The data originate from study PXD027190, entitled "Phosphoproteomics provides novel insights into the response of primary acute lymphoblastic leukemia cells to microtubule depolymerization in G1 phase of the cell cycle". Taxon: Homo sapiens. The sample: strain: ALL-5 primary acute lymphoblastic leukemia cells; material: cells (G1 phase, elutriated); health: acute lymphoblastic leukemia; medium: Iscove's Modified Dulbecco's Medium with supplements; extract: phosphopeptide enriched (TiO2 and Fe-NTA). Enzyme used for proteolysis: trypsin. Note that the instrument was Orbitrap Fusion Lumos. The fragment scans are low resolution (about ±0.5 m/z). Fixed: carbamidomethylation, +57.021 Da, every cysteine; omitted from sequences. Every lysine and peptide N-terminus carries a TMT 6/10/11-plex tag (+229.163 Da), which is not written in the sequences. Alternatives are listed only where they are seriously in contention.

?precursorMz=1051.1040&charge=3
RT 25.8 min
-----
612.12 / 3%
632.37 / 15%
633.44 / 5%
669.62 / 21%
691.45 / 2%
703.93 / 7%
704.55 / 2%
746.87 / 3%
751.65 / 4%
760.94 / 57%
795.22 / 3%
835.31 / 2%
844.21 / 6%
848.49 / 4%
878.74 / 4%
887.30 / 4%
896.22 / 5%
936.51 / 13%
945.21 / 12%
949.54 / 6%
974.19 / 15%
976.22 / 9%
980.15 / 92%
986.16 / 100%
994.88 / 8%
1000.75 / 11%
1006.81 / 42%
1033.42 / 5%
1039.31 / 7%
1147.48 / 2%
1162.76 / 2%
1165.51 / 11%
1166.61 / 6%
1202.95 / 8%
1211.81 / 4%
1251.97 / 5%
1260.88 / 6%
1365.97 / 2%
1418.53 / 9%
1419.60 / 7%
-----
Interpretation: SSSSLGSGSSRDS[Phospho]ISS[Phospho]DSETSEPLSCR
Est. probability: 0.25
Close rivals: SSSSLGSGSSRDS[Phospho]IS[Phospho]SDSETSEPLSCR (0.20); SSSSLGSGS[Phospho]SRDSISS[Phospho]DSETSEPLSCR (0.05); SSSSLGSGSSRDSIS[Phospho]S[Phospho]DSETSEPLSCR (0.05)
Annotation under the best match: 632.37 is y(5), 633.44 is y(5) iso1, 669.62 is b(12)^2, 691.45 is b(5), 703.93 is b(13)-H3PO4^2, 835.31 is b(7), 848.49 is y(7), 887.30 is b(16)-H3PO4^2, 936.51 is b(16)^2, 945.21 is b(17)-H3PO4^2, 949.54 is y(8), 1165.51 is y(10), 1166.61 is y(10) iso1, 1202.95 is y(21)^2, 1211.81 is b(22)-H3PO4^2, 1418.53 is y(26)^2